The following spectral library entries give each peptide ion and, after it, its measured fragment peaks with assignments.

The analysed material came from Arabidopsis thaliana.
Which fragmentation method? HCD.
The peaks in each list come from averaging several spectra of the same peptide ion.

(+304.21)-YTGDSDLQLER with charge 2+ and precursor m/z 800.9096
136.075/9 "immonium Y"
141.093/10
143.100/20
145.109/16
147.044/9
147.111/5
158.092/13 "y1-NH3"
161.110/14
163.110/5
175.119/90 "y1"
201.183/52
203.183/18
219.194/13
242.149/21 "internal LQ"
243.134/7 "internal LE"
255.085/5
259.093/13
269.124/12
287.137/10 "y2-NH3"
304.161/9 "y2"
304.227/10
355.233/5 "internal LQL"
361.134/4 "internal TGDS"
375.116/9 "internal GDSD"
400.217/12 "y3-NH3"
417.246/10 "y3"
440.279/13 "a1"
458.149/9
468.272/26 "b1"
476.158/9
545.302/12 "y4"
658.388/100 "y5"
741.378/8 "b4"
860.447/43 "y7"
943.427/25 "b6"
1032.499/9 "y9"
1133.540/14 "y10"
1296.603/19
Assignment confidence: near certain, 99%

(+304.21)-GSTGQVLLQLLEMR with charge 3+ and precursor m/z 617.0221
106.636/20
106.700/16
109.447/28
109.463/49
109.480/20
141.094/18
141.538/20
141.562/46
158.092/20 "y1-NH3"
166.603/17
171.025/22
175.119/37 "y1"
184.860/24
184.898/51
184.935/23
201.185/20
214.153/17
242.149/32
251.667/28
257.646/18
262.216/55
289.134/21 "y2-NH3"
305.206/17
306.158/33 "y2"
318.297/19
362.235/19 "b1"
362.297/29
362.399/86
362.498/17
362.602/17
404.279/39
503.345/18
550.318/18 "b3"
566.250/38
607.323/21 "b4"
624.362/17
735.392/100 "b5"
789.438/18 "y6"
834.461/26 "b6"
902.507/20 "y7"
Assignment confidence: near certain, 99%

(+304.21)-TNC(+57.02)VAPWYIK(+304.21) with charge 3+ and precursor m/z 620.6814
109.482/68
109.548/22
133.041/31 "immonium C(cam)"
136.075/70 "immonium Y"
141.093/29
141.336/31
141.349/19
143.100/34
145.100/33
145.110/27
147.109/21
159.091/52 "immonium W"
171.078/28
175.118/33
179.048/20
184.602/42
184.621/24
201.184/100
203.182/60
205.190/36
219.195/51
221.196/25
251.264/26
256.143/34
284.139/40
323.218/21
340.666/22
361.823/79
361.873/32
361.919/32
418.294/34
451.313/66 "y1"
520.300/27 "b2"
532.336/25
565.351/34
589.324/41
652.335/23 "a3"
680.334/58 "b3"
779.406/20 "b4"
850.443/26 "b5"
Assignment confidence: near certain, 99%